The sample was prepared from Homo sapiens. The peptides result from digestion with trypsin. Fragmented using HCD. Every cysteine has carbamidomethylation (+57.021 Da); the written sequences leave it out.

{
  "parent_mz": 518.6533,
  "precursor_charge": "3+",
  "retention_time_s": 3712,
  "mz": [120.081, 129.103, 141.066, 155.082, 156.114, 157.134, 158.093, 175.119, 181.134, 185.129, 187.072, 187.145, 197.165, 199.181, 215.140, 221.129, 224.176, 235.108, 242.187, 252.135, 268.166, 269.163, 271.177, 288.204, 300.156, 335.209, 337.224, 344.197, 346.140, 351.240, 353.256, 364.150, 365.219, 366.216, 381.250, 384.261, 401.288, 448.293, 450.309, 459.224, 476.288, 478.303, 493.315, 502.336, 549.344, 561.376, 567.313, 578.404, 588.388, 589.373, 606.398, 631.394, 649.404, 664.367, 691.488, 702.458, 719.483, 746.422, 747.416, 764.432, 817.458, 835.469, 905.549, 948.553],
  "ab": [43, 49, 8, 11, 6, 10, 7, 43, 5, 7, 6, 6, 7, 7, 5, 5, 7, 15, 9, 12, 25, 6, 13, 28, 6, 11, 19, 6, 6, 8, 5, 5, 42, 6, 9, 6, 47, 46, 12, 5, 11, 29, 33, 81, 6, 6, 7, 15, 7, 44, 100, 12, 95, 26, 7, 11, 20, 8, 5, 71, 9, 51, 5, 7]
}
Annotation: y1 = 175.12; y2 = 288.20; y3 = 401.29; y4 = 502.34; y5 = 649.40; y6 = 764.43; y7 = 835.47; y8 = 948.55; b2 = 242.19; b5 = 493.32; b6 = 606.40; b7 = 719.48; b9 = 905.55; y1-NH3 = 158.09; y2-NH3 = 271.18; y3-NH3 = 384.26; y5-H2O = 631.39; y6-H2O = 746.42; y7-H2O = 817.46; b2-H2O = 224.18; b5-NH3 = 476.29; b6-H2O = 588.39; b6-NH3 = 589.37; b7-NH3 = 702.46; b7-H2O++ = 351.24; a6 = 578.40; a7 = 691.49; internal PG = 155.08; internal LA-CO = 157.13; internal LA = 185.13; internal AN(deam) = 187.07; internal TL-CO = 187.15; internal TL = 215.14; internal PPG = 252.14; internal PGL = 268.17; internal LAN(deam) = 300.16; internal N(deam)FT-H2O = 346.14; internal N(deam)FT = 364.15; internal LPPG = 365.22; internal PGLL = 381.25; internal PPGLL = 478.30; internal PPGLLA = 549.34; internal PGLLAN(deam) = 567.31; immonium F = 120.08
Best hit: KLPPGLLAN(deam)FTLLR
How sure: confident
Modifications: deamidation on N9; Chemical formula: C74H124N18O18; Calculated monoisotopic mass: 1552.9341 Da; Mass error: +2.6 ppm; Share of listed intensity explained: 80%; Protein match: Leucine-rich alpha-2-glycoprotein (LRG1, P02750); Organism: Homo sapiens; Measured neutral mass: 1552.938 Da; Residues whose order the peaks leave open: K1-L2, P3-G5